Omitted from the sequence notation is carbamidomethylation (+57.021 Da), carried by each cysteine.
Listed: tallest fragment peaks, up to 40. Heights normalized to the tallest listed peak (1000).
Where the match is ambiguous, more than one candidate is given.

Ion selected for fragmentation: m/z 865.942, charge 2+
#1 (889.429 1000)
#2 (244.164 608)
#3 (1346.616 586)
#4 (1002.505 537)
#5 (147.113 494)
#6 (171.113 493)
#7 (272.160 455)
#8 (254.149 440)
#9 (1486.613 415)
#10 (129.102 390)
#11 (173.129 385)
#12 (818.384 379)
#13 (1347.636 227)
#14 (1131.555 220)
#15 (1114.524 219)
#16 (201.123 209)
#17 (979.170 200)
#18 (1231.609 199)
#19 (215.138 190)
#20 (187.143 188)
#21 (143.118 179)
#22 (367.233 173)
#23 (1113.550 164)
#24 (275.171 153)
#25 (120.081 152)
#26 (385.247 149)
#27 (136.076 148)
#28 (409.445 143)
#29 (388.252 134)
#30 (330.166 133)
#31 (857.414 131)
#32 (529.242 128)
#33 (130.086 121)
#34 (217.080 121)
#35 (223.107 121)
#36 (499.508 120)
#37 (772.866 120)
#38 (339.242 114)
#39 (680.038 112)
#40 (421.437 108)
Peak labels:
| m/z | ion |
|---|---|
| 147.113 | y(1) +K |
| 275.171 | y(2) +Q |
| 388.252 | y(3) +L |
| 818.384 | y(7) |
| 889.429 | y(8) +A |
| 1002.505 | y(9) +I |
| 1231.609 | y(11) +TQ |
| 171.113 | b(2) +VA |
| 272.160 | b(3) +T |
| 385.247 | b(4) +L |
| 129.102 | y(1)-H2O |
| 130.086 | y(1)-NH3 |
| 1113.550 | y(10)-NH3 |
| 254.149 | b(3)-H2O |
| 367.233 | b(4)-H2O |
| 143.118 | a(2) |
| 244.164 | a(3) |
| 857.414 | p-NH3^2+ |
| 187.143 | int. TL-CO |
| 215.138 | int. TL |
| 217.080 | int. DT |
| 330.166 | int. TLD |
Proposed peptide: VATLDTQIADDAELQK
ID confidence: very high
Mods: none
Elemental formula: C73H123N19O29
Calculated mass: 1729.8734 Da
Matched intensity: 65%
Backbone bonds with an ion: 10 of 15
From protein: InaD-like protein (PATJ, Q8NI35)
Precursor neutral mass: 1729.869 Da
Residues the ladder does not order: V1-A2, T6-Q7, D10-E13

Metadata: Sample organism: Homo sapiens. Sample details: method: Q Exactive, LC-MS/MS. Fragment ions were generated by HCD.